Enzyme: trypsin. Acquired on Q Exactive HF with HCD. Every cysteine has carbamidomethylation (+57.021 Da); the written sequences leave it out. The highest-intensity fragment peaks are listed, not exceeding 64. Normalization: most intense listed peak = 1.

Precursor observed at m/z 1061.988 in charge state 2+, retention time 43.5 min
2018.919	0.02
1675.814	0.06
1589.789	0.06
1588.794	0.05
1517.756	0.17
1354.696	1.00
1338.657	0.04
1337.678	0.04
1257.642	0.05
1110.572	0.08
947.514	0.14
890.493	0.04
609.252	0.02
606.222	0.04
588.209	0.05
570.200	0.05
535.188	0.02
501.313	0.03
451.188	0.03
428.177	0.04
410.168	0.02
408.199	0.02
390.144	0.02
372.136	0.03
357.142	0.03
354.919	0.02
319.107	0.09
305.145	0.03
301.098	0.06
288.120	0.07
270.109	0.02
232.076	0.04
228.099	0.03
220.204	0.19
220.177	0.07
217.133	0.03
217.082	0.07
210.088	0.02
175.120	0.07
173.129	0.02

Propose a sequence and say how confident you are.
SEACSAYPFYGGFNANLVR
Estimated confidence: firm

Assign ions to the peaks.
y12 (1354.70); y13 (1517.76); y9 (947.51); internal ACS (319.11); y10 (1110.57); b3 (288.12); y1 (175.12); b2 (217.08); y15 (1675.81); internal ACS-H2O (301.10); y14+i (1589.79); y14 (1588.79); y11 (1257.64); b6-H2O (588.21); internal AC (232.08); y8 (890.49); y12-NH3 (1337.68); b6 (606.22); y4 (501.31); y18-NH3 (2018.92); b3-H2O (270.11); internal ACSA (390.14); b5 (535.19)

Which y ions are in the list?
y1, y4, y8, y9, y10, y11, y12, y13, y14 and y15.

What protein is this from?
Putative transmembrane protein (BN1205_051880, B9QH52), residues 137 to 155.